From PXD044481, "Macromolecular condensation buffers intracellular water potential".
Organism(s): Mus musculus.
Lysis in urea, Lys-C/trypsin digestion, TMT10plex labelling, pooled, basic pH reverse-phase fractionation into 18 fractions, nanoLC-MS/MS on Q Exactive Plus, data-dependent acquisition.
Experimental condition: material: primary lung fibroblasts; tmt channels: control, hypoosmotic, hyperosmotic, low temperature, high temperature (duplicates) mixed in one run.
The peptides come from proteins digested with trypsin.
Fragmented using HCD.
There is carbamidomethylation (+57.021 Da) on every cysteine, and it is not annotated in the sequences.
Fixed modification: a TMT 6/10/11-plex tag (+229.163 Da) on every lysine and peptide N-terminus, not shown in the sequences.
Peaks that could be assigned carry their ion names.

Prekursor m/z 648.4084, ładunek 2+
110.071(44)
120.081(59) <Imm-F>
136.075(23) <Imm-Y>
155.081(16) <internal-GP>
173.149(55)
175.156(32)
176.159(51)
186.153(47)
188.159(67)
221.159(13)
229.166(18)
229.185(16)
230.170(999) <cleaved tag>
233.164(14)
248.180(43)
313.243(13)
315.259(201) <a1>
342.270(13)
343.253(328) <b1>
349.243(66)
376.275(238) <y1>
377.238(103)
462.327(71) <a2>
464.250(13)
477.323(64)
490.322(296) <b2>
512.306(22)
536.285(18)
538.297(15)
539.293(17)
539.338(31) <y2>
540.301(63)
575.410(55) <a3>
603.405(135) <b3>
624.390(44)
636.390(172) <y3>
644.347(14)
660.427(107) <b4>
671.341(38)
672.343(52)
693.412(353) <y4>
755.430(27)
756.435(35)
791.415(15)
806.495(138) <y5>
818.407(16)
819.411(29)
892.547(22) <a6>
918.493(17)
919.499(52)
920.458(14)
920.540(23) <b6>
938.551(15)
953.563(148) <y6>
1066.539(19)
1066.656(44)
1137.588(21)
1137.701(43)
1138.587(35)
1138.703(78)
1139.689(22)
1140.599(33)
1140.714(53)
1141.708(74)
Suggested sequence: LFLGPYK
Certainty: 98%
Monoisotopic mass: 1294.8055 Da
Share of listed intensity explained: 68%
Bonds covered: 6 of 6
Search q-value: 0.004
Taxon: Mus musculus
Neutral mass: 1294.802 Da
Stretches of unproven order: none